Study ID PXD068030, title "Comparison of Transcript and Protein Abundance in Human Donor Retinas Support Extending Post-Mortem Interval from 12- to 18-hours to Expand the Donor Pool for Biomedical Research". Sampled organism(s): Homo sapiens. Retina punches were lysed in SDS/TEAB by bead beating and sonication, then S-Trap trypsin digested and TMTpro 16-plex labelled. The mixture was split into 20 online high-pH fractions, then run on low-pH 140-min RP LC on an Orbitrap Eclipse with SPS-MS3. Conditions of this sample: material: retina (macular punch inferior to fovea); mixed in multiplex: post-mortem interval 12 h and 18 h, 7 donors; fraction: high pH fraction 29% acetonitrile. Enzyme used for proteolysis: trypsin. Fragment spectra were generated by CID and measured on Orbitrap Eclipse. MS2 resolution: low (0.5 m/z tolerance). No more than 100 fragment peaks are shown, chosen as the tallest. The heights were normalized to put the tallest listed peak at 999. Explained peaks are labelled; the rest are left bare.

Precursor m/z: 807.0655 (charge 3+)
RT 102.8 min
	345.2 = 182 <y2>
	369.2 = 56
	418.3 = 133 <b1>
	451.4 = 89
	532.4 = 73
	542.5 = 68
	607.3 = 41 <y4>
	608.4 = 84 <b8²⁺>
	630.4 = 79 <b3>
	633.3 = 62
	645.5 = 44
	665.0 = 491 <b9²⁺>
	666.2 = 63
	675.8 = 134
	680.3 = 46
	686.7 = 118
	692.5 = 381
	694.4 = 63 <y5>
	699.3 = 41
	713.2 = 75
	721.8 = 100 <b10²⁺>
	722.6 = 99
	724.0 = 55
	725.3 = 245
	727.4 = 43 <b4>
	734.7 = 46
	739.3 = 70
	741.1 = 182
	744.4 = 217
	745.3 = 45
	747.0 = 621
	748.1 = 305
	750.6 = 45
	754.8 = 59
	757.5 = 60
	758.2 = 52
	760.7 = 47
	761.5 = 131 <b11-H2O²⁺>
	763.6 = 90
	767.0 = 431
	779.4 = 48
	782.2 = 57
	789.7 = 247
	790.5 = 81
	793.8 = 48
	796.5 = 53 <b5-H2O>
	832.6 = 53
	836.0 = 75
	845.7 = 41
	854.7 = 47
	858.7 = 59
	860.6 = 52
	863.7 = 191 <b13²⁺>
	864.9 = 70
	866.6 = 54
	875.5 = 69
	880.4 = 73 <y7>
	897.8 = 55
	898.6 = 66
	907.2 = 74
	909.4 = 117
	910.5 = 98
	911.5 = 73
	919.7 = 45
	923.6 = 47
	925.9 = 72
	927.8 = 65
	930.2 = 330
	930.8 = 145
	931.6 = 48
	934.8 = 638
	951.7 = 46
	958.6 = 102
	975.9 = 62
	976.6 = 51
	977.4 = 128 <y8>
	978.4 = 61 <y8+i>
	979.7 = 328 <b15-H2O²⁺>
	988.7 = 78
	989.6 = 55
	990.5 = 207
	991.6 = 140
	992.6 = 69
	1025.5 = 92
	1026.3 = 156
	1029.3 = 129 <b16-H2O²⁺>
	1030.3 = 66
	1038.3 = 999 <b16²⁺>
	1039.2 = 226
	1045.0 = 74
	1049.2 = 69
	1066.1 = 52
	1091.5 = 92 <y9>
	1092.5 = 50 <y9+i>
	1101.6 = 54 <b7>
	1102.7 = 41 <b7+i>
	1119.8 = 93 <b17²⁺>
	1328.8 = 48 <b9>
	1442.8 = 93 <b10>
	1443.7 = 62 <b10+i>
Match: (+304.21)-IPDPSTWNLNPDASYVYY
Confidence: 90%
Mods: a TMTpro tag on the N-terminus
Chemical formula: C107[13C]7H160N22[15N]2O34
Monoisotopic mass: 2418.1704 Da
Precursor error: +1.8 ppm
Intensity explained: 32%
Backbone bonds with an ion: 12 of 17
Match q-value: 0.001
Measured neutral mass: 2418.175 Da
Specificity: one end was not made by the enzyme